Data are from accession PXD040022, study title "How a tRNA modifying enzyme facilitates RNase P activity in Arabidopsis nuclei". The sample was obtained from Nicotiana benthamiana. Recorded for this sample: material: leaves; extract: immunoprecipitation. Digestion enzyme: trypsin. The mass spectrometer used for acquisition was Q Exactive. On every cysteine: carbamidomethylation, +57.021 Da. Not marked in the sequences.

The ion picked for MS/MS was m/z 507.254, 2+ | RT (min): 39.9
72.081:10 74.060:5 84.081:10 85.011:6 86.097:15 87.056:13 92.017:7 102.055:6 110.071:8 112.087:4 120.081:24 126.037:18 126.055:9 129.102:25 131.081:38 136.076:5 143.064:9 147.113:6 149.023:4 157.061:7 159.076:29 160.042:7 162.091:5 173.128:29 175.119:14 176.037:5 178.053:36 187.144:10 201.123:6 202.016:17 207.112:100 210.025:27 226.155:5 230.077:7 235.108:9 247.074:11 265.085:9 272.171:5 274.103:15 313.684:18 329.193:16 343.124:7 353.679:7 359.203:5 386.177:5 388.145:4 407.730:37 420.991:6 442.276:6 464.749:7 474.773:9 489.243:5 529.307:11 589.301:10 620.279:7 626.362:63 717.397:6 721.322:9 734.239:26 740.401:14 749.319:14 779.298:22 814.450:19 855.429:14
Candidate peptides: {"SADNPSIGPR": "99%"}
Intensity explained: 30%; Bonds covered: 8 of 9; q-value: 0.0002; Residues whose order the peaks leave open: S1-A2
Assignments:
- immonium L/I, 86.097
- immonium N, 87.056
- immonium R-NH3, 112.087
- a2, 131.081
- b2, 159.076
- y1, 175.119
- y2, 272.171
- b3, 274.103
- y6^2, 313.684
- y3, 329.193
- b4, 388.145
- y4, 442.276
- y5, 529.307
- y6, 626.362
- y7, 740.401
- y8, 855.429